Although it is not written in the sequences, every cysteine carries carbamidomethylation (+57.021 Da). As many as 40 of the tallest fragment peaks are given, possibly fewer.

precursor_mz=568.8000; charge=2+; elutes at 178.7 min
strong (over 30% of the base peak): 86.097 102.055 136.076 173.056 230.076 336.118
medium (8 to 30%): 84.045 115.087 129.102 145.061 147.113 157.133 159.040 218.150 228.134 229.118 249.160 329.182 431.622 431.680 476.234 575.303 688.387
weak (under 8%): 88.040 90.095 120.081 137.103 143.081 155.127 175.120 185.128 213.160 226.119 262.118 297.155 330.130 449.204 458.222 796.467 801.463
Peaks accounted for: 147.113 is y1 +K; 218.150 is y2 +A; 476.234 is y4 +EE; 575.303 is y5 +V; 688.387 is y6 +L; 801.463 is y7 +I; 173.056 is b1 +(carb)-E; 336.118 is b2 +Y; 449.204 is b3 +I; 129.102 is y1-H2O; 329.182 is y3-H2O; 458.222 is y4-H2O; 145.061 is a1; 213.160 is int. LV; 229.118 is int. VE; 330.130 is int. EEA; 84.045 is Imm-E-H2O; 86.097 is Imm-L/I; 102.055 is Imm-E; 136.076 is Imm-Y
Candidate: (carb)-EYILVEEAK
P(correct): 0.90
Modified residues: carbamylation on the N-terminus
Elemental formula: C51H81N11O18
Share of listed intensity explained: 72%
Cleavages seen: 7 of 8
From protein: Prolyl 4-hydroxylase subunit alpha-2 (P4HA2, O15460)
Residues: 46-54
Neutral mass: 1135.585 Da
Residues whose order the peaks leave open: none

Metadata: This sample is of Homo sapiens origin. Experimental condition: material: eutopic endometrial stromal cells; method: SILAC spike-in standard, Q Exactive LC-MS/MS. Cleavage enzyme: trypsin. Fragmented by HCD.